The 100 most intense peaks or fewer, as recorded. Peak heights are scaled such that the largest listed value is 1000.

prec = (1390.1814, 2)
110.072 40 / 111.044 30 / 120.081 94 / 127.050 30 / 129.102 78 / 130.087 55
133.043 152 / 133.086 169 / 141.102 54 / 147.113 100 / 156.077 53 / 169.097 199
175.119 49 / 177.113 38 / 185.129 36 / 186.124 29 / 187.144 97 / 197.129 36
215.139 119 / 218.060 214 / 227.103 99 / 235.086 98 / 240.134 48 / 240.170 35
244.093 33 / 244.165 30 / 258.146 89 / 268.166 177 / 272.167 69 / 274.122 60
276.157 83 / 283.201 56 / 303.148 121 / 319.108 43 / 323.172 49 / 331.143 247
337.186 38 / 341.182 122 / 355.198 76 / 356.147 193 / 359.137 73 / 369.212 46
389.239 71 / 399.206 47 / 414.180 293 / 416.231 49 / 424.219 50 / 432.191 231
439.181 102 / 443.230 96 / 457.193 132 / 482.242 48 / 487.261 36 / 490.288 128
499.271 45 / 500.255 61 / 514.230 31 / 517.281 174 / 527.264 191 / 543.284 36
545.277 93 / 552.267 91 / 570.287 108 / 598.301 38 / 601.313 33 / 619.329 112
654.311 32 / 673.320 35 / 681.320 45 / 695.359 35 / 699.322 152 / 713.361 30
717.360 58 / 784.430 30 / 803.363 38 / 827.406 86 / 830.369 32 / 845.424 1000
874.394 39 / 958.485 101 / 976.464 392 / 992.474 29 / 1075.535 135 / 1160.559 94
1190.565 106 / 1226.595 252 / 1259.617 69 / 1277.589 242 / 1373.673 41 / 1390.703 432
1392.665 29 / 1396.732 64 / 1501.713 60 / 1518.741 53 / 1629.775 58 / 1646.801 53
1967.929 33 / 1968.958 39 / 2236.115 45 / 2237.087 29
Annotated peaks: 147.113 = y1 | 276.157 = y2 | 389.239 = y3 | 490.288 = y4 | 619.329 = y5 | 845.424 = y7 | 976.464 = y8 | 1075.535 = y9 | 1190.565 = y10 | 1277.589 = y11 | 1518.741 = y13 | 1646.801 = y14 | 1967.929 = y17 | 215.139 = b2 | 432.191 = b4 | 545.277 = b5 | 713.361 = b7 | 129.102 = y1-H2O | 130.087 = y1-NH3 | 258.146 = y2-H2O | 601.313 = y5-H2O | 827.406 = y7-H2O | 1501.713 = y13-NH3 | 1629.775 = y14-NH3 | 197.129 = b2-H2O | 414.180 = b4-H2O | 527.264 = b5-H2O | 695.359 = b7-H2O | 187.144 = a2 | 517.281 = a5 | 141.102 = internal PA-CO | 169.097 = internal PA | 218.060 = internal C[Carbamidomethyl]G | 227.103 = internal PE | 268.166 = internal GLP | 274.122 = internal LC[Carbamidomethyl] | 331.143 = internal LC[Carbamidomethyl]G | 355.198 = internal PAVS | 356.147 = internal PEE | 457.193 = internal PEET | 699.322 = internal PEETIE | 120.081 = immonium F | 133.043 = immonium C(cam)
Best candidate: TLC[Carbamidomethyl]GLPAVSSFQQLSDVMPEETIEK
Est. probability: 0.99
Modified residues: carbamidomethylation on C3 | Chemical formula: C120H195N29O42S2 | Precursor error: +1.0 ppm | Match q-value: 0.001 | Neutral mass: 2778.348 Da | Order not fixed by the main ion series: T1-L2, C3-G4, P6-A7, S9-F11, Q13-L14, P19-E20

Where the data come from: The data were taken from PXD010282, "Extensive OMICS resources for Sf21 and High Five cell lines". Organisms in this study: Spodoptera frugiperda and Trichoplusia ni. The sample: strain: Sf21; material: cells; extract: tryptic peptides, high pH reversed-phase prefractionated; method: MaxQuant Andromeda peak list, HCD FTMS. Proteins were subjected to digestion with trypsin. Note that fragments of known charge are reported as if singly charged.